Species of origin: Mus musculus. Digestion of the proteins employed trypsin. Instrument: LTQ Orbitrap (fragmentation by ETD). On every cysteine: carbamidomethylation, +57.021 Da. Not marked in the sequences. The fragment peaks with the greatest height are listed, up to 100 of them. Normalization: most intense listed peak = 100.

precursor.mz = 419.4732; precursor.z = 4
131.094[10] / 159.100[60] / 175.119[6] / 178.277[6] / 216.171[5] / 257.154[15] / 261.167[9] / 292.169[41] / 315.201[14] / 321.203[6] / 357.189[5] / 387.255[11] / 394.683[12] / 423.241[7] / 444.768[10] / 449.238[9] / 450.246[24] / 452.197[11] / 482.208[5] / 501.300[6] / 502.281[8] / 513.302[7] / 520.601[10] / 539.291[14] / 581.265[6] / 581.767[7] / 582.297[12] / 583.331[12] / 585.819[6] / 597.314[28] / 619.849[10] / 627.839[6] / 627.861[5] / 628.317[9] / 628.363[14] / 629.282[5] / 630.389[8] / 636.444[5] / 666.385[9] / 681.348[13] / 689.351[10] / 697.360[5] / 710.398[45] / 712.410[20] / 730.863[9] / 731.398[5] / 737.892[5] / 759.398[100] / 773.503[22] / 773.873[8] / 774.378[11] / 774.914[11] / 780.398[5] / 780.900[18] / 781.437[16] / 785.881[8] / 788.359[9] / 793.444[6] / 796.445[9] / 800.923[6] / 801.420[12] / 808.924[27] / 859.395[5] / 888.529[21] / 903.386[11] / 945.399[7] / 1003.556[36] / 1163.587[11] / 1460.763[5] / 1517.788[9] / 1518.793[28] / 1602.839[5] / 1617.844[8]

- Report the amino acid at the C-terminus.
  R, arginine.

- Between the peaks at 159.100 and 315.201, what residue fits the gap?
  A difference of 156.101 is observed; it matches arginine (R), residue mass 156.101.

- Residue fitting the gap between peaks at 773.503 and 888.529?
  Between the peaks lies a gap of 115.026, matching aspartate (D), for which the residue mass is 115.027.

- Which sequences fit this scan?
  1. VVIIPPHDDCTPRR, probability 0.99

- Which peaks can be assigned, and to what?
  159.100 = z_1, 175.119 = y_1, 216.171 = c_2, 257.154 = z_4^2, 315.201 = z_2, 387.255 = c_7^2, 394.683 = z_6^2, 444.768 = c_8^2, 452.197 = z_7^2, 502.281 = c_9^2, 513.302 = z_4, 520.601 = z_13^3, 582.297 = c_10^2, 636.444 = c_6, 681.348 = c_12^2, 689.351 = y_5, 730.863 = z_12^2, 759.398 = c_13^2, 773.503 = c_7, 780.398 = z_13^2, 788.359 = z_6, 888.529 = c_8, 903.386 = z_7, 1003.556 = c_9, 1163.587 = c_10, 1517.788 = c_13

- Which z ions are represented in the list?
  z1, z2, z4, z6, z7, z12 and z13.

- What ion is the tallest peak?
  Identity of m/z 759.398: c_13^2 - the first 13 residues (VVIIPPHDDCTPR), charge 2+.